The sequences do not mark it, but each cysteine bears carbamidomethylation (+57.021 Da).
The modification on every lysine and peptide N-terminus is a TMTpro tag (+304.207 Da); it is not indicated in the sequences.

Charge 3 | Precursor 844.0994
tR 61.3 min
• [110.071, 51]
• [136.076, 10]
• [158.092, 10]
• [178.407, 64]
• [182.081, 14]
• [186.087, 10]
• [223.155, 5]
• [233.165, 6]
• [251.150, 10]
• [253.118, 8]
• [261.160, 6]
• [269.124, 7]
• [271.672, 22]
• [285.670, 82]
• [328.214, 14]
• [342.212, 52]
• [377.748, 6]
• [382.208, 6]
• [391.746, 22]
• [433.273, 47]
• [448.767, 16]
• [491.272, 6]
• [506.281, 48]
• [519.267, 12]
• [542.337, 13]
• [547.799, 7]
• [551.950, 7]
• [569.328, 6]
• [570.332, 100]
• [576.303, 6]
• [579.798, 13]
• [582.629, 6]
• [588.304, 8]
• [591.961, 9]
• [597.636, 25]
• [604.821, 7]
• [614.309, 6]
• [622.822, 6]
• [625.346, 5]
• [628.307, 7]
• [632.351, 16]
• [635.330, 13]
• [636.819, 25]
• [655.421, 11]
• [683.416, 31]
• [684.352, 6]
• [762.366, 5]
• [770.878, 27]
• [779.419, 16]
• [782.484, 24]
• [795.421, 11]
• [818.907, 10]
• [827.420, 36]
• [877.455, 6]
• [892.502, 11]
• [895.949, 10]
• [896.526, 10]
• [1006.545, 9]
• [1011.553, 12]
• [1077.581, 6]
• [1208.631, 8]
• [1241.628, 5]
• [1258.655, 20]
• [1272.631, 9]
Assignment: QHIVNDM[+15.9949]NPGNLHLFINAY
Assignment confidence: 99%
Formula: C107[13C]7H173N29[15N]2O32S; Monoisotopic mass: 2529.2759 Da; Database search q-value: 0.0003; Protein match: Protein NDRG1 (NDRG1, Q92597); Precursor neutral mass: 2529.276 Da; Cleavage: one end was not made by the enzyme; Stretches of unproven order: P9-N11, L14-N17
Peak assignments: imm H = 110.071, imm Y = 136.076, internal NA-CO = 158.092, y1 = 182.081, internal NA = 186.087, internal HI-CO = 223.155, internal LF-CO = 233.165, internal HI = 251.150, y2 = 253.118, internal LF = 261.160, internal NPG = 269.124, b2²⁺ = 285.670, b3²⁺ = 342.212, internal PGNL = 382.208, b4²⁺ = 391.746, b1 = 433.273, b5²⁺ = 448.767, b6²⁺ = 506.281, internal PGNLH = 519.267, a2 = 542.337, b2 = 570.332, b7²⁺ = 579.798, b8-NH3²⁺ = 628.307, internal PGNLHL = 632.351, b8²⁺ = 636.819, a3 = 655.421, b3 = 683.416, b11-NH3²⁺ = 762.366, b11²⁺ = 770.878, b4 = 782.484, b12-NH3²⁺ = 818.907, b12²⁺ = 827.420, y7 = 877.455, b13²⁺ = 895.949, b5 = 896.526, b6 = 1011.553, b8-CH4SO = 1208.631, y11-NH3 = 1241.628, y11 = 1258.655, b8 = 1272.631

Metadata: Organism: Homo sapiens. Experimental condition: strain: HCT116; material: cell lysate; extract: soluble fraction after 48-58 °C heat gradient; multiplexed treatments: water control, O-acetyl-ADP-ribose, ADP-ribose, nicotinamide, NAD, AMP (1 mM each). Digested with trypsin. The instrument in this experiment was Orbitrap Fusion Lumos; ions were fragmented by HCD.